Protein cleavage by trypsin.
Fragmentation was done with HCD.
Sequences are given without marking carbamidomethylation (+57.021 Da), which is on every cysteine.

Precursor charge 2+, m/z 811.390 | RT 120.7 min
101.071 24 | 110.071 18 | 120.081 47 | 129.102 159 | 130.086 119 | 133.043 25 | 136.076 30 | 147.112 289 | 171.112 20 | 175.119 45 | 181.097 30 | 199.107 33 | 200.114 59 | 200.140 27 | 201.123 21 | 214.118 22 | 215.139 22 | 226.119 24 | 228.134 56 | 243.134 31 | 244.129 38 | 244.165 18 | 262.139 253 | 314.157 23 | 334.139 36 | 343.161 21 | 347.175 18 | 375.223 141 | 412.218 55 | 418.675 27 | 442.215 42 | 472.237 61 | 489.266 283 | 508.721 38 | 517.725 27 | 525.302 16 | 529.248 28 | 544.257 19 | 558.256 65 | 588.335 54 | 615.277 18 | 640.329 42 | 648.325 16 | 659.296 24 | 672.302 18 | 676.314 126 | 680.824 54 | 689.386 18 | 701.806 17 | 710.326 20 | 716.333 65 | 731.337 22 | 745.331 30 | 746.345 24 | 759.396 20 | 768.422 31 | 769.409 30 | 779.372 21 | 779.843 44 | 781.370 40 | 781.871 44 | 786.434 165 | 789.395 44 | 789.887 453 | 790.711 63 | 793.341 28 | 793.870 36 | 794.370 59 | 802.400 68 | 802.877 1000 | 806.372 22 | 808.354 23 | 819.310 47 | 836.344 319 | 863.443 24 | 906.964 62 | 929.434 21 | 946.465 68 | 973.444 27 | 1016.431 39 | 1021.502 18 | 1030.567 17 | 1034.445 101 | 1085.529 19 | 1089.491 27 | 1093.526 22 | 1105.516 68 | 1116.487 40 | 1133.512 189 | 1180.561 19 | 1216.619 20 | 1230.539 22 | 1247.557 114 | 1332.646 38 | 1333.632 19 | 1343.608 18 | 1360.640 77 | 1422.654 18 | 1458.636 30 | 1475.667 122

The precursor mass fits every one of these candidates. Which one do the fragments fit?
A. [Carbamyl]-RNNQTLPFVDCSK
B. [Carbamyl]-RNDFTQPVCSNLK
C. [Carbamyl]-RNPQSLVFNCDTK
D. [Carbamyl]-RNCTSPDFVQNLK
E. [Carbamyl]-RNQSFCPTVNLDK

E, peptide [Carbamyl]-RNQSFCPTVNLDK. Looking at matched b and y ions, we get 5 for A, 5 for B, 5 for C, 5 for D and 25 for E.

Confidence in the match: confident
Marked peaks: 802.877 is precursor-NH3(2+), 836.344 is b6, 147.112 is y1, 489.266 is y4, 262.139 is y2, 1133.512 is b9, 786.434 is y7, 129.102 is y1-H2O, 375.223 is y3, 676.314 is b5, 1475.667 is b12, 130.086 is y1-NH3, 1247.557 is b10, 1034.445 is b8, 1360.640 is b11, 946.465 is y8, 1105.516 is a9, 558.256 is b9-H2O(2+), 472.237 is y4-NH3, 200.114 is b1, 228.134 is int(NL), 412.218 is int(PTVN), 588.335 is y5, 680.824 is b11(2+), 120.081 is imm(F), 819.310 is b6-NH3, 640.329 is int(PTVNLD), 442.215 is b3, 1116.487 is b9-NH3, 1016.431 is b8-H2O, 1332.646 is a11, 244.129 is y2-H2O, 508.721 is b8-H2O(2+), 199.107 is int(PT), 768.422 is y7-H2O, 181.097 is int(PT-H2O), 1458.636 is b12-NH3, 769.409 is y7-NH3, 529.248 is b4, 517.725 is b8(2+), 418.675 is b6(2+), 200.140 is int(NL-CO), 133.043 is imm(C(cam)), 101.071 is imm(Q), 314.157 is b2, 808.354 is a6, 1093.526 is y9, 1230.539 is b10-NH3, 214.118 is int(VN), 201.123 is int(TV), 343.161 is int(NLD), 929.434 is y8-NH3, 171.112 is int(PT-CO), 1180.561 is y10, 689.386 is y6, 615.277 is b10-H2O(2+), 1343.608 is b11-NH3, 1422.654 is y12, 525.302 is int(PTVNL)